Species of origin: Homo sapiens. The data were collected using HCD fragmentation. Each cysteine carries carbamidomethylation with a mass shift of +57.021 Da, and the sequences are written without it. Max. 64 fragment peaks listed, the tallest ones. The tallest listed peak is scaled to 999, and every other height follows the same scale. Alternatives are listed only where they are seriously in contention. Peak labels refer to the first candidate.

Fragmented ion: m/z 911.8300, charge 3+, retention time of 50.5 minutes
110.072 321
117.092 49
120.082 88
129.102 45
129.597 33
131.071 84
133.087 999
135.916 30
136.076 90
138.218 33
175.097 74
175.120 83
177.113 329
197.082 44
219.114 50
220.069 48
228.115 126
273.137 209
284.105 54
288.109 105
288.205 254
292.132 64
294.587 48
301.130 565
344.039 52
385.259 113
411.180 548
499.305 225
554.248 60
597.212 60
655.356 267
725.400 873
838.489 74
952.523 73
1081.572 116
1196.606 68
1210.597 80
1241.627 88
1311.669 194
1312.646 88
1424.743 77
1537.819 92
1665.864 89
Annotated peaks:
  110.072 H immonium
  136.076 Y immonium
  175.120 y1
  273.137 int HY-28
  288.205 y2
  292.132 int YQ
  301.130 int HY
  385.259 y3
  499.305 y4
  655.356 b10^2
  725.400 y6
  838.489 y7
  952.523 y8
  1081.572 y9
  1210.597 y10
  1311.669 y11
  1424.743 y12
  1537.819 y13
  1665.864 y14
Likeliest peptide: (ac)-LTEIIRHYQLLTEENIPENPLR [0.99]
Modifications: acetylation on the N-terminus | Theoretical neutral mass: 2732.4497 Da | Precursor error: +6.7 ppm | Matched intensity: 55% | Cleavages seen: 13 of 21 | From protein: Signal transducer and activator of transcription 2 (STAT2, P52630) | Residues: 641-662 | Taxon: Homo sapiens | Precursor neutral mass: 2732.468 Da | Residues the ladder does not order: L1-Y8, P17-E18